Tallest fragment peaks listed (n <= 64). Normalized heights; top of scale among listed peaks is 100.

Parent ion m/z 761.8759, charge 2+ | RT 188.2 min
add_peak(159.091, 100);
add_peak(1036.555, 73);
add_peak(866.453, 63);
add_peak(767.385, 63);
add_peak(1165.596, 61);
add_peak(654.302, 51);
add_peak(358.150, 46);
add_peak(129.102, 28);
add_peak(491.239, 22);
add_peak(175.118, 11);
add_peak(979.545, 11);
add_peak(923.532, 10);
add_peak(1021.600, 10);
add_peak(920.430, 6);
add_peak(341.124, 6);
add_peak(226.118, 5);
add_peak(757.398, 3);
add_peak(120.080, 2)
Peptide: NGWEGLVIYGC[Carbamidomethyl]VR, 99%
PTMs: carbamidomethylation on C11; Formula: C68H103N19O19S; Calculated mass: 1521.7398 Da; Mass error: -1.7 ppm; Matched intensity: 89%; Cleavages seen: 8 of 12; From protein: Putative 4-hydroxy-4-methyl-2-oxoglutarate aldolase (PP_2084, Q88L51); Residues: 86-98; Neutral mass: 1521.737 Da; Order not shown by the fragments: N1-W3, G10-V12
Peak assignments:
ion	m/z
Imm-W	159.091
y1	175.118
b3-NH3	341.124
b3	358.150
y4	491.239
y5	654.302
y6	767.385
y7	866.453
y8	979.545
y9	1036.555
y10	1165.596

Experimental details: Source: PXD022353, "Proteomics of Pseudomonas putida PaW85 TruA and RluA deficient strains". Origin (species): Pseudomonas putida KT2440. The sample: strain: PaW85 (KT2440 isogenic); material: whole cells; genotype: wild type; medium: M9 glucose + casamino acids; time: mid-log phase. The protein sample was treated with trypsin for digestion. The instrument in this experiment was LTQ Orbitrap XL.